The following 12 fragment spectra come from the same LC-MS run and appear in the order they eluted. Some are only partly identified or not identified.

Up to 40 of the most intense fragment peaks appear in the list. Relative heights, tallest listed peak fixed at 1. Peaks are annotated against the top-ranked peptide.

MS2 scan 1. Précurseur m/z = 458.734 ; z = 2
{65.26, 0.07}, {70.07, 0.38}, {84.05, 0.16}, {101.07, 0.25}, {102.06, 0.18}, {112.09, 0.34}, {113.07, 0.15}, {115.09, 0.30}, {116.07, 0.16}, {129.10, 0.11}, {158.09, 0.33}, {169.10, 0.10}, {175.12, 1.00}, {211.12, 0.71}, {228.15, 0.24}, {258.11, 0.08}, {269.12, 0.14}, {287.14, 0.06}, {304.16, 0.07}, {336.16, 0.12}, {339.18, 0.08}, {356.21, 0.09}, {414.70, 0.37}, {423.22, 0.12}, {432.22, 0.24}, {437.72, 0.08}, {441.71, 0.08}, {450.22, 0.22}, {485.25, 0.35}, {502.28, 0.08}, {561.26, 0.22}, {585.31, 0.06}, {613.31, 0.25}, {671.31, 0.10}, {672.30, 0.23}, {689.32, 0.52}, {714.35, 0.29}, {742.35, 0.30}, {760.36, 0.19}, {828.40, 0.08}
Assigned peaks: 175.12: y1 | 304.16: y2 | 432.22: y3 | 561.26: y4 | 689.32: y5 | 423.22: y6(2+) | 228.15: b2 | 356.21: b3 | 485.25: b4 | 613.31: b5 | 742.35: b6 | 158.09: y1-NH3 | 287.14: y2-NH3 | 671.31: y5-H2O | 672.30: y5-NH3 | 336.16: y5-H2O(2+) | 828.40: y6-NH3 | 414.70: y6-NH3(2+) | 211.12: b2-NH3 | 339.18: b3-NH3 | 585.31: a5 | 714.35: a6 | 450.22: parent-NH3(2+) | 258.11: int QE | 84.05: E-H2O immonium | 101.07: Q immonium | 102.06: E immonium | 112.09: R-NH3 immonium
Suggested sequence: ARQEQER, 70% / ARQQEER, 30%

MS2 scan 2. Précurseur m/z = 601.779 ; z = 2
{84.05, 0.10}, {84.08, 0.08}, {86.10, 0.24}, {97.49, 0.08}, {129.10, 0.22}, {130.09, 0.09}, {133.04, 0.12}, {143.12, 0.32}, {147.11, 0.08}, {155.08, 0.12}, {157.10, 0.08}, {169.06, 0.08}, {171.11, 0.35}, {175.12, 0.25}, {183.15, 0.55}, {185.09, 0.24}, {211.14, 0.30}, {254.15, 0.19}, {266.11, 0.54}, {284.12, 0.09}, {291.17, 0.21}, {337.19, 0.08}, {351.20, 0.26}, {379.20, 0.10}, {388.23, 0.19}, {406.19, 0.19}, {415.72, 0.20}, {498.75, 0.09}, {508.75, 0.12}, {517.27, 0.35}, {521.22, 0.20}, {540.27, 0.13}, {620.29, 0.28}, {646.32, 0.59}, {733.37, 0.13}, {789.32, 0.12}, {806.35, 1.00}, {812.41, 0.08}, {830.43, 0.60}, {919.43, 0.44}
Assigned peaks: nothing assigned
Suggested sequence: no reliable match

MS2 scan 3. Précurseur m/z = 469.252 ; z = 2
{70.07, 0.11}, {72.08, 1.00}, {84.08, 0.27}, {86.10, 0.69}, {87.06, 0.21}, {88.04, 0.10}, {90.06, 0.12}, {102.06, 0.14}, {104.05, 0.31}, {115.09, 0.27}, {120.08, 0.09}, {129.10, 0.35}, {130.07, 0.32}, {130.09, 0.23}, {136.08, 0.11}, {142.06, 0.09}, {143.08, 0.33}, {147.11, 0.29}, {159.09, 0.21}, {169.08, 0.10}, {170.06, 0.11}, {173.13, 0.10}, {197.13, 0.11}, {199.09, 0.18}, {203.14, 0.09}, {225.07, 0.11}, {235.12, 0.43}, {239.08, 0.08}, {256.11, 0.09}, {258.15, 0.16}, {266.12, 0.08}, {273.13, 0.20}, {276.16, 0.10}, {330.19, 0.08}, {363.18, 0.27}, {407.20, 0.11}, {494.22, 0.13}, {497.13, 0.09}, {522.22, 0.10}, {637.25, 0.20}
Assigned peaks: nothing assigned
Suggested sequence: none found

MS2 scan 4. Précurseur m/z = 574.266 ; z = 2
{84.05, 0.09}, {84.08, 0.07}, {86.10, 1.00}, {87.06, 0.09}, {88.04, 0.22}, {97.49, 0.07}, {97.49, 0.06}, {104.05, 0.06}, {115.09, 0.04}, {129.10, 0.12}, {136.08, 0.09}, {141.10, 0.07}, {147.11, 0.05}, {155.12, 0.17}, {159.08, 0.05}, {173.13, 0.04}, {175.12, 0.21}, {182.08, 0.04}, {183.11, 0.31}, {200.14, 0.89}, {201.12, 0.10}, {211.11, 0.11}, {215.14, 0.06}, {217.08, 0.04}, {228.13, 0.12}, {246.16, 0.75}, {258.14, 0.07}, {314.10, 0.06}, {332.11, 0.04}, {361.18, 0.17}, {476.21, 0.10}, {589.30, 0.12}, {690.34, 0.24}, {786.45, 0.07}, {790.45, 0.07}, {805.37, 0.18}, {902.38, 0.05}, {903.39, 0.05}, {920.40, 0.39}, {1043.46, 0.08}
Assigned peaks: 175.12: y1 | 361.18: y3 | 476.21: y4 | 589.30: y5 | 690.34: y6 | 805.37: y7 | 920.40: y8 | 228.13: b2 | 902.38: y8-H2O | 211.11: b2-NH3 | 87.06: a1 | 200.14: a2 | 215.14: int TI | 217.08: int DT | 314.10: int DDT-H2O | 332.11: int DDT | 86.10: L/I immonium | 88.04: D immonium | 903.39: y8-H2O M+1
Suggested sequence: NLDDTIDD[+14.0157]GR, 85% / something unlisted, 15%
Explained intensity: 63% | Residues the ladder does not order: N1-L2, D8-G9

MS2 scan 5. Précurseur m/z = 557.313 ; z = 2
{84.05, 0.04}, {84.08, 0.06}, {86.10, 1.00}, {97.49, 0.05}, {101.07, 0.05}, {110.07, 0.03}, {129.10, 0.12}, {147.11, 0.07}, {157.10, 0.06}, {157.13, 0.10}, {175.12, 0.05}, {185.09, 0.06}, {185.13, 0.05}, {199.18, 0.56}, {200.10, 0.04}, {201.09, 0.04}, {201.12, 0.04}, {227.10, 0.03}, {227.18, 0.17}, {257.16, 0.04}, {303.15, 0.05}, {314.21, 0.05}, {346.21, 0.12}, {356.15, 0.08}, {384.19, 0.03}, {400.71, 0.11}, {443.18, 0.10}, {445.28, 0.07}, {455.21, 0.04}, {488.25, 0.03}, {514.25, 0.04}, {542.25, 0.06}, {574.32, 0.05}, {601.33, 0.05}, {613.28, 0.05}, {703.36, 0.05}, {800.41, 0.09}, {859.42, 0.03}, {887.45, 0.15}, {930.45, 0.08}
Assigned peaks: nothing assigned
Suggested sequence: no reliable match

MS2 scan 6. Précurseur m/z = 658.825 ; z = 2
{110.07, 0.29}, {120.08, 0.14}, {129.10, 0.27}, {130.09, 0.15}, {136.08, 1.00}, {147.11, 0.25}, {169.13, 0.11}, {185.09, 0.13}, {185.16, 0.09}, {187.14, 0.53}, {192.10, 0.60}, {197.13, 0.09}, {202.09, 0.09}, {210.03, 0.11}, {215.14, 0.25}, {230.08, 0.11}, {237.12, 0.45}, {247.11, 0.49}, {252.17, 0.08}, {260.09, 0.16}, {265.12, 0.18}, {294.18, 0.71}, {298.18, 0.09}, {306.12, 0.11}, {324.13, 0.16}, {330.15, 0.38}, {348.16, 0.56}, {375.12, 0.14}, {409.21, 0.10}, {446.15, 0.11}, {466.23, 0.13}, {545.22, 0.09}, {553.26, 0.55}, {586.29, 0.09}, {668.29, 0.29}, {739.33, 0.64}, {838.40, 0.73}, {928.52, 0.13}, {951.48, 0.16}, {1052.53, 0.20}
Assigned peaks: nothing assigned
Suggested sequence: unidentified

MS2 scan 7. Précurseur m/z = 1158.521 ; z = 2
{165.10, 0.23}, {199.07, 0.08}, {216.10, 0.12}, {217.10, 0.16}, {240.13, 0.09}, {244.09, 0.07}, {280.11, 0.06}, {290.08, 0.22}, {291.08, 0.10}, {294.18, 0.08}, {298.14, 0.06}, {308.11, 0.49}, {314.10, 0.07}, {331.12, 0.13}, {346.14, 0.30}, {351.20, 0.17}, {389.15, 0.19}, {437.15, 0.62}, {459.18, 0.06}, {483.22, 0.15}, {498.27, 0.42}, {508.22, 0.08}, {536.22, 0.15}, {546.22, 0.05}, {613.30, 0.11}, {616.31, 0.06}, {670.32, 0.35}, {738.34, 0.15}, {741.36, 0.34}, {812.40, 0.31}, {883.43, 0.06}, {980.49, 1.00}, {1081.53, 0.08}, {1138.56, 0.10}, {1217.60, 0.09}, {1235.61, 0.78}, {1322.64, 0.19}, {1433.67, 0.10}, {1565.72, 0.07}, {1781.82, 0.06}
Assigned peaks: 294.18: y2 | 351.20: y3 | 498.27: y4 | 613.30: y5 | 670.32: y6 | 741.36: y7 | 812.40: y8 | 883.43: y9 | 980.49: y10 | 1081.53: y11 | 1138.56: y12 | 1235.61: y13 | 1322.64: y14 | 1565.72: y16 | 308.11: b2 | 437.15: b3 | 536.22: b4 | 1217.60: y13-H2O | 1433.67: y15-NH3 | 280.11: a2 | 508.22: a4 | 216.10: int SQ | 240.13: int PAA | 244.09: int QD | 290.08: int C[+57.0215]E | 331.12: int SQD | 389.15: int C[+57.0215]EV | 459.18: int SQDQ | 483.22: int PAAAGD
Suggested sequence: FC[+57.0215]EVSQDQSPGTPAAAGDFGFK, 99%
Explained intensity: 83% | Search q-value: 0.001 | Cleavage: one end was not made by the enzyme | Residues the ladder does not order: F1-C2, S5-Q6, D7-Q8, F21-K22

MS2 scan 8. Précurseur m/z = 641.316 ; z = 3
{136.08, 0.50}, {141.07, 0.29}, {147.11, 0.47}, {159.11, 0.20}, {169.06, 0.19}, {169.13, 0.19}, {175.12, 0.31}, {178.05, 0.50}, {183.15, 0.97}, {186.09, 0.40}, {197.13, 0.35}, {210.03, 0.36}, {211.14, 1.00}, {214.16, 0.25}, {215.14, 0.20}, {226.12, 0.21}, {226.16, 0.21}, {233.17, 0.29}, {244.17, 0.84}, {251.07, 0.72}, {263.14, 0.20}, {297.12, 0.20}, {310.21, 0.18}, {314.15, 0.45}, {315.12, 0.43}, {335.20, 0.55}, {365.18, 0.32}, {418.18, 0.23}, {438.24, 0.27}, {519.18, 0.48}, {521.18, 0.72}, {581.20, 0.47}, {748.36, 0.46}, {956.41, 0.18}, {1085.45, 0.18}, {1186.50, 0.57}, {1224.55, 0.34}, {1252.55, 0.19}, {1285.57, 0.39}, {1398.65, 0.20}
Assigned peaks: nothing assigned
Suggested sequence: no reliable match

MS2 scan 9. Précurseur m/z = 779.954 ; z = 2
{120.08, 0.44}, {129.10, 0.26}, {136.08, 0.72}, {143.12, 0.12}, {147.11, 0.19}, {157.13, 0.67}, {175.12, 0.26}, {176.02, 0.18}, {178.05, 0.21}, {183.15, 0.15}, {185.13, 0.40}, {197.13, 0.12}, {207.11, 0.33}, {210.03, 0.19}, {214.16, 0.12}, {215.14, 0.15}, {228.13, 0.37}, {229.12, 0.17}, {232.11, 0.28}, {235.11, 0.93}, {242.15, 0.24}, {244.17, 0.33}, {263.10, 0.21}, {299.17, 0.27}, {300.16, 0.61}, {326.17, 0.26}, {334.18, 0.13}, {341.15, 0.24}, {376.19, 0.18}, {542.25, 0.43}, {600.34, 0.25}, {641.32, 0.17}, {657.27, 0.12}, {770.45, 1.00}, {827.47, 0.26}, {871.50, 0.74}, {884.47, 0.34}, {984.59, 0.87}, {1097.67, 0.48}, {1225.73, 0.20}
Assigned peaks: 175.12: y1 | 770.45: y7 | 871.50: y8 | 984.59: y9 | 1097.67: y10 | 1225.73: y11 | 235.11: b2 | 334.18: b3 | 207.11: a2 | 157.13: int LA-CO | 185.13: int LA | 197.13: int LT-H2O | 214.16: int QL-CO | 215.14: int LT | 228.13: int VQ | 242.15: int QL | 299.17: int AVQ | 136.08: Y immonium
Suggested sequence: YAVQLLTP[+15.9949]ANLLAR, 70% / something unlisted, 30%

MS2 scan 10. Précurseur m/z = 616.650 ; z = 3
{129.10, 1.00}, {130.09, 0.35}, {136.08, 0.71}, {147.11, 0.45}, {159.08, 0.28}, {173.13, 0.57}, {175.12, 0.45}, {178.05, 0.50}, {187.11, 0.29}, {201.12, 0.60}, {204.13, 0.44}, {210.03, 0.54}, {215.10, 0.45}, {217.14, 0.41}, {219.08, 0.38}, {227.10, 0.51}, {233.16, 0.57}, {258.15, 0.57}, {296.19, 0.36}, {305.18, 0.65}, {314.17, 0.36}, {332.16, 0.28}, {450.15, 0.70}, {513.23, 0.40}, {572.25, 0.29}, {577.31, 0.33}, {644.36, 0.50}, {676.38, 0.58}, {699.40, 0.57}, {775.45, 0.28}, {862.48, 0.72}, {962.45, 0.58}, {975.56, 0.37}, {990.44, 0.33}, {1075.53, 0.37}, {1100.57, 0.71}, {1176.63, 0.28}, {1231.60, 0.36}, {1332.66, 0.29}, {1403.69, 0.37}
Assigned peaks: nothing assigned
Suggested sequence: no reliable match

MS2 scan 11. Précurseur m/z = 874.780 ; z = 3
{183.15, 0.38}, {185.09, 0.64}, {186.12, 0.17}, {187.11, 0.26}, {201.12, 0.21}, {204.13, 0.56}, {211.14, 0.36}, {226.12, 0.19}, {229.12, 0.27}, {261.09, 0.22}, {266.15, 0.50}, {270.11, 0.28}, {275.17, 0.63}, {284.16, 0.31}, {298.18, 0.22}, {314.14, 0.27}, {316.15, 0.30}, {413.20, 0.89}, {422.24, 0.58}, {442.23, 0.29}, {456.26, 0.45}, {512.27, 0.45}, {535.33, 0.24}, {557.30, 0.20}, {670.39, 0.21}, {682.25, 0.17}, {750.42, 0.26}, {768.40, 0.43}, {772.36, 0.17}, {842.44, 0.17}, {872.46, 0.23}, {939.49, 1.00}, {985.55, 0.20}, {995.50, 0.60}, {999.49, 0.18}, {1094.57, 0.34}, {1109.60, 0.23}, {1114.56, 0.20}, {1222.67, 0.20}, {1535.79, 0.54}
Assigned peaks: 204.13: y2 | 275.17: y3 | 422.24: y4 | 535.33: y5 | 750.42: y7 | 999.49: y18(2+) | 211.14: b2 | 298.18: b3 | 186.12: y2-H2O | 187.11: y2-NH3 | 183.15: a2 | 266.15: int PSV-H2O | 284.16: int PSV | 316.15: int SVE | 413.20: int PSVE | 442.23: int TPKD | 512.27: int PSVEV
Suggested sequence: LPSVEVMEGTPKDKVN[+0.9840]M[+15.9949]SQLFAGK, 45% / LPSVEVM[+15.9949]EGTPKDKVN[+0.9840]MSQLFAGK, 25% / something unlisted, 30%

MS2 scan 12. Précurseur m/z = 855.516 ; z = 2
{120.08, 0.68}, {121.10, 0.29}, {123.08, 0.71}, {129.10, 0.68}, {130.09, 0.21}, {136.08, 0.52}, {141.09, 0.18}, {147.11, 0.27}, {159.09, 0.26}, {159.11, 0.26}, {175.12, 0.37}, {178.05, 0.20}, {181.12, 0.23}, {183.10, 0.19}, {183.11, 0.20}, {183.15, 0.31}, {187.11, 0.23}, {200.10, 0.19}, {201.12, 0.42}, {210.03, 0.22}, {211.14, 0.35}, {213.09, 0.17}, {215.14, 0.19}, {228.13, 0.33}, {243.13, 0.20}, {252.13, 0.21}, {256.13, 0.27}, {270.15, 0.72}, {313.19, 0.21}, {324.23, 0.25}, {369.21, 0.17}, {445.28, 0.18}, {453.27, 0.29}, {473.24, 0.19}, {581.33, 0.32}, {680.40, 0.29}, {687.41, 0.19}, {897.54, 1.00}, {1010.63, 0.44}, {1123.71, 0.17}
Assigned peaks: 147.11: y1 | 445.28: y4 | 687.41: y6 | 897.54: y8 | 1010.63: y9 | 1123.71: y10 | 201.12: b2 | 129.10: y1-H2O | 130.09: y1-NH3 | 183.11: b2-H2O | 270.15: b3-H2O | 369.21: b4-H2O | 313.19: int QAI | 324.23: int ILP | 453.27: int PLLE | 581.33: int PLLEQ | 680.40: int PLLEQV
Suggested sequence: ISSVQAILPLLEQVAK picked at isotope +1, 90%
Explained intensity: 47% | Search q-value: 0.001 | Residues the ladder does not order: I1-S2, S3-A6, P9-L10, L11-E12, Q13-A15

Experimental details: The study asks how coral proteomes relate to susceptibility to thermal bleaching. Colonies of Montipora capitata were split in half; one half was heated to 30°C to induce bleaching while the other stayed at ambient 25°C, and samples were taken before bleaching and at time points through recovery. enzyme=trypsin. MS2 spectra: HCD, acquired on Q Exactive.